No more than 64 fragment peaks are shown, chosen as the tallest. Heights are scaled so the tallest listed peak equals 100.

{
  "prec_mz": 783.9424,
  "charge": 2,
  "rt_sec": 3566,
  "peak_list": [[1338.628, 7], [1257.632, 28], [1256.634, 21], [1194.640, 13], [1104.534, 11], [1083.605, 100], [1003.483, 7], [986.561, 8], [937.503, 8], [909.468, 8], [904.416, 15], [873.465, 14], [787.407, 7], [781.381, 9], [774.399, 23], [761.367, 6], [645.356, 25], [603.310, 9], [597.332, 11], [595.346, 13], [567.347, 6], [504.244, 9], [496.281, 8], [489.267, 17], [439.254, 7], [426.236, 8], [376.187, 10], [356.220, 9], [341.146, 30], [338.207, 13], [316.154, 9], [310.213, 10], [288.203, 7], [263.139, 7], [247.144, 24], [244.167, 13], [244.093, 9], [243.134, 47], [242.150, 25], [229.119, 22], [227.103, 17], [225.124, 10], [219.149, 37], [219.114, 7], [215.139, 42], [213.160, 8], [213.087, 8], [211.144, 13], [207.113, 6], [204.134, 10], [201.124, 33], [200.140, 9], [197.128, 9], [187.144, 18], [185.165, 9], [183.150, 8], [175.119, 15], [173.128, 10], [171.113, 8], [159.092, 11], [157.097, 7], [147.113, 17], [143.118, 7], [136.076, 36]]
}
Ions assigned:
  147.11 y1 +K
  376.19 y3 +ND
  489.27 y4 +L
  645.36 y6 +GV
  774.40 y7 +E
  873.47 y8 +V
  986.56 y9 +L
  1083.61 y10 +P
  243.13 b2 +EL
  356.22 b3 +L
  1194.64 y11-NH3
  597.33 y11-H2O++
  225.12 b2-H2O
  338.21 b3-H2O
  215.14 a2
  310.21 int(PLV)
  439.25 int(PLVE)
  595.35 int(PLVEGV)
Candidate sequences: {"ELLQPLVEGVLNDK": 0.99}
PTMs: none | Calculated mass: 1565.8665 Da | Error: +2.4 ppm | Intensity explained: 39% | Backbone bonds with an ion: 10 of 13 | Neutral mass: 1565.870 Da

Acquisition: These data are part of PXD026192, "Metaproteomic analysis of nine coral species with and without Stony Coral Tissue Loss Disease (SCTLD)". Sample details: organism: Pseudodiploria clivosa; material: coral nubbin (tissue with skeleton). Proteins were cut into peptides with trypsin. Spectra from Orbitrap Fusion Lumos.